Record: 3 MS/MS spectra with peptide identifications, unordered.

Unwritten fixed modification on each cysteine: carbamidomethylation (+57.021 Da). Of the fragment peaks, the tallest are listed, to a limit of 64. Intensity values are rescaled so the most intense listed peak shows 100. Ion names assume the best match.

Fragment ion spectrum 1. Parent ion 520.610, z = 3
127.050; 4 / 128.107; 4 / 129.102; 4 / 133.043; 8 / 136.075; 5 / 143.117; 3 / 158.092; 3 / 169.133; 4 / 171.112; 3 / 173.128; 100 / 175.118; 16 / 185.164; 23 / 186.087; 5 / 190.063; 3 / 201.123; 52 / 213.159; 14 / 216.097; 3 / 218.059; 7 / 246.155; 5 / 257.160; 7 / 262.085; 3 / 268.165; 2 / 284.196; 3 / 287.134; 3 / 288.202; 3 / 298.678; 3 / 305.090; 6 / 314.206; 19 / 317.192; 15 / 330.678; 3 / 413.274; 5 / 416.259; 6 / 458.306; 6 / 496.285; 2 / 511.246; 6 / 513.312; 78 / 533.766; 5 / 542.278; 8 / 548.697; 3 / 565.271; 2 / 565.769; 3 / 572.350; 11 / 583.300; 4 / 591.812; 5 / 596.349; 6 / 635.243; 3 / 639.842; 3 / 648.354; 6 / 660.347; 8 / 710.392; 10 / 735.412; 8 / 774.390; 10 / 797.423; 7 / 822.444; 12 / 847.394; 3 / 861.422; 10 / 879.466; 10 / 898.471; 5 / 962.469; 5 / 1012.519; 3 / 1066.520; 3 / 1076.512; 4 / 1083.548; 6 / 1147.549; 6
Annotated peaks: 175.118 is y1, 246.155 is y2, 317.192 is y3, 416.259 is y4, 513.312 is y5, 257.160 is y5^2, 660.347 is y6, 330.678 is y6^2, 774.390 is y7, 861.422 is y8, 962.469 is y9, 1076.512 is y10, 1147.549 is y11, 201.123 is b2, 314.206 is b3, 413.274 is b4, 158.092 is y1-NH3, 496.285 is y5-NH3, 596.349 is y6-CH4SO, 298.678 is y6-CH4SO^2, 710.392 is y7-CH4SO, 797.423 is y8-CH4SO, 898.471 is y9-CH4SO, 1012.519 is y10-CH4SO, 1083.548 is y11-CH4SO, 565.271 is y11-H2O^2, 565.769 is y11-NH3^2, 173.128 is a2, 143.117 is internal VA-CO, 171.112 is internal VA, 185.164 is internal VL-CO, 186.087 is internal AN, 213.159 is internal VL, 216.097 is internal NT, 262.085 is internal NM[+15.9949], 268.165 is internal PVA, 284.196 is internal LVA, 287.134 is internal ANT
Candidate: TVLVANTSNM[+15.9949]PVAAR, probability 99%
Elemental formula: C65H114N20O22S | Residues whose order the peaks leave open: T1-V2

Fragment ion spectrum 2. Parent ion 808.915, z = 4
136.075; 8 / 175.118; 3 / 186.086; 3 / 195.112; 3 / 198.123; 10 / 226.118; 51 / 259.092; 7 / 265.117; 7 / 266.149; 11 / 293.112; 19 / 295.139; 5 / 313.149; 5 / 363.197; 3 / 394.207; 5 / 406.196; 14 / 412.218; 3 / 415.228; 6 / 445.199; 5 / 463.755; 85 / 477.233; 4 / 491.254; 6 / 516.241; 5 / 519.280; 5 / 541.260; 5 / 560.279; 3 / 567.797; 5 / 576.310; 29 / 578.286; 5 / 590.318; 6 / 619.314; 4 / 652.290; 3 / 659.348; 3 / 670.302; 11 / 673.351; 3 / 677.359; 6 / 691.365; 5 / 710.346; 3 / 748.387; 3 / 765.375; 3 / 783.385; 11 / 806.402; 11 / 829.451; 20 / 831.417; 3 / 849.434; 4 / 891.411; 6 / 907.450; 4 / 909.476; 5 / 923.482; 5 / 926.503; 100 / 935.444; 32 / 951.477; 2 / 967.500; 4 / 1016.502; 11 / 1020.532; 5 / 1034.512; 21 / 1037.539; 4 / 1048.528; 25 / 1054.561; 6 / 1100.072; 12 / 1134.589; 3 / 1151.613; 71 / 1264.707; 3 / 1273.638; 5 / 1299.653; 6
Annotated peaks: 175.118 is y1, 363.197 is y3, 491.254 is y4, 619.314 is y5, 829.451 is y7, 415.228 is y7^2, 926.503 is y8, 463.755 is y8^2, 1054.561 is y9, 1151.613 is y10, 576.310 is y10^2, 1264.707 is y11, 967.500 is y17^2, 1100.072 is y20^2, 293.112 is b2, 406.196 is b3, 519.280 is b4, 590.318 is b5, 691.365 is b6, 748.387 is b7, 849.434 is b8, 1034.512 is b10, 1299.653 is b13, 909.476 is y8-NH3, 1037.539 is y9-NH3, 1134.589 is y10-NH3, 567.797 is y10-NH3^2, 673.351 is b6-H2O, 831.417 is b8-H2O, 1016.502 is b10-H2O, 265.117 is a2, 186.086 is internal GQ, 195.112 is internal PP, 198.123 is internal QP-CO, 226.118 is internal QP, 259.092 is internal EE, 266.149 is internal PPA, 295.139 is internal PQS-H2O, 313.149 is internal PQS, 394.207 is internal QPPA, 412.218 is internal PQSV, 541.260 is internal PQSVE, 670.302 is internal PQSVEE, 136.075 is imm(Y)
Candidate: YELLATGTGQPPAPQSVEEIPQPPLQQSTR, probability 99%
Elemental formula: C142H226N38O48 | Residues whose order the peaks leave open: Y1-E2, G9-Q10, P11-A13, P14-E19, P24-L25, S28-T29

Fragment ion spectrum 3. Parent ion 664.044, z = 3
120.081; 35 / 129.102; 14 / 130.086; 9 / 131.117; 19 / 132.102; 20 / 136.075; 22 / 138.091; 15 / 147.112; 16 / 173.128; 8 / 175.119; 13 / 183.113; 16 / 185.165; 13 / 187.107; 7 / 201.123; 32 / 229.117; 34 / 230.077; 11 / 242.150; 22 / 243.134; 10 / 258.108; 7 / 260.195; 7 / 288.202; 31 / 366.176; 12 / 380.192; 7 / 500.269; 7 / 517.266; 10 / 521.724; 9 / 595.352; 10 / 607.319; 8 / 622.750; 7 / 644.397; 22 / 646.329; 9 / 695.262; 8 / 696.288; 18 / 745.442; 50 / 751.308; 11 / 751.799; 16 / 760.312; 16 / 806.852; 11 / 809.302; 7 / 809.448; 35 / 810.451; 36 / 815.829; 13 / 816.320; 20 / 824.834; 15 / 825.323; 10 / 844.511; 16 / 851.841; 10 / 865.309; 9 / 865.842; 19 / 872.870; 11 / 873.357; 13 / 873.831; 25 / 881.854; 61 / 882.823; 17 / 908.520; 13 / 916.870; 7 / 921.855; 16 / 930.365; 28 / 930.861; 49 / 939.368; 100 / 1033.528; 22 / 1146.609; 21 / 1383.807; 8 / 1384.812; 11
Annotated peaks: 147.112 is y1, 644.397 is y6, 745.442 is y7, 844.511 is y8, 1383.807 is y13, 242.150 is b2, 607.319 is b5, 1033.528 is b9, 517.266 is b9^2, 1146.609 is b10, 129.102 is y1-H2O, 130.086 is y1-NH3, 1384.812 is y13 M+1
Candidate: LQVEHPVTELVTGLDLVK, probability 90%
Elemental formula: C90H152N22O28 | Residues whose order the peaks leave open: L1-Q2, V3-H5, P6-E9, G13-V17

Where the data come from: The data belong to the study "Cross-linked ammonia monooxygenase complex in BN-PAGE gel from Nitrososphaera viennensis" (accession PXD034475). The sample analysed here came from Nitrososphaera viennensis EN76. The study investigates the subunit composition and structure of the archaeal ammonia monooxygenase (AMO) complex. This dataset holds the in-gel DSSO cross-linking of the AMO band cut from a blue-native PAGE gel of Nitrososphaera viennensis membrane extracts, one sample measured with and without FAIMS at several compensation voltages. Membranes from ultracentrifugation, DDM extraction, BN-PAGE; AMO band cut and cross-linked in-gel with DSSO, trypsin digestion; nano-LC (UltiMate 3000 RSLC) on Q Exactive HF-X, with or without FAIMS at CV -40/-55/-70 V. Conditions of this sample: strain: EN76; material: membrane protein complex (ammonia monooxygenase band); treatment: DSSO cross-linking; medium: freshwater medium with ammonium chloride and pyruvate, continuous culture; extract: DDM membrane extract, BN-PAGE band 7. Cleaved with trypsin. Fragment ions were generated by HCD.